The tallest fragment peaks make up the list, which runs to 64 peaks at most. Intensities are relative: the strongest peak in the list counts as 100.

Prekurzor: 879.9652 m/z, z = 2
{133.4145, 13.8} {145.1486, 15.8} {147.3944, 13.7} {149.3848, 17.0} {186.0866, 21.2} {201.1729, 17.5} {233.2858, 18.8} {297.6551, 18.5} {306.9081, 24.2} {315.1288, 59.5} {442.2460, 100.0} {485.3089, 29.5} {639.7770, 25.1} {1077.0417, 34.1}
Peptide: NAEIDVSTNTTKPQLK
Posterior probability: 0.60
Close rivals: something else 0.40
Neutral mass: 1757.916 Da
Identified fragments: 485.31 = y4; 186.09 = b2 +NA; 315.13 = b3 +E

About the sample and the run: Derived from Arabidopsis thaliana. Sample conditions: strain: Col-0; extract: anti-YFP co-immunoprecipitate. For digestion, trypsin was used. The experiment used Q Exactive as its mass spectrometer. Fragments with a clear isotope pattern were recalculated as singly charged ions.